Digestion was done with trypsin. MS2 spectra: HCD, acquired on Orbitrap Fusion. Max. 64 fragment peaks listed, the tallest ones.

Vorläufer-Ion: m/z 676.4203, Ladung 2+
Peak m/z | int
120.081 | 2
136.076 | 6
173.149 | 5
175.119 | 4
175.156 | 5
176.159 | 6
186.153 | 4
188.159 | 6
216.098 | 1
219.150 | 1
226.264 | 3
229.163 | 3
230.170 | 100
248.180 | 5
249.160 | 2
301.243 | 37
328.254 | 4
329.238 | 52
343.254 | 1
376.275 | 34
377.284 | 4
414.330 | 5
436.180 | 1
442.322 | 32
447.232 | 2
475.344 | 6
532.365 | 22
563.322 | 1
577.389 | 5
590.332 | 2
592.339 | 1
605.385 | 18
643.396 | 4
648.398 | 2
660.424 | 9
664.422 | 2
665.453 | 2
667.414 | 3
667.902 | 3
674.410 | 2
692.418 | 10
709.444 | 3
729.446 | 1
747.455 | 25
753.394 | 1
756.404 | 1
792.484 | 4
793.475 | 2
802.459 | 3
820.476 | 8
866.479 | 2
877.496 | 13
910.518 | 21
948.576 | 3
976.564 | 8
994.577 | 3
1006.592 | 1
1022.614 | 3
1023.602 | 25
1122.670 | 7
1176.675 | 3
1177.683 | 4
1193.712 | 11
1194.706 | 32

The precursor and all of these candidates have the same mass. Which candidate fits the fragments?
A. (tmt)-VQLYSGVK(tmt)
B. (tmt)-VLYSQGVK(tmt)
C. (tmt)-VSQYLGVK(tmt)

Answer: B
b and y ions matched to peaks: 8 for A, 14 for B and 8 for C.

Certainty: 99%
Fragment assignments:
376.275,y1
475.344,y2
532.365,y3
660.424,y4
747.455,y5
910.518,y6
1023.602,y7
329.238,b1
442.322,b2
605.385,b3
692.418,b4
820.476,b5
877.496,b6
976.564,b7
643.396,y4-NH3
729.446,y5-H2O
674.410,b4-H2O
802.459,b5-H2O
301.243,a1
414.330,a2
577.389,a3
664.422,a4
792.484,a5
948.576,a7
667.414,precursor-H2O^2
667.902,precursor-NH3^2
216.098,SQ internal
436.180,YSQG internal
136.076,immonium Y
230.170,intact tag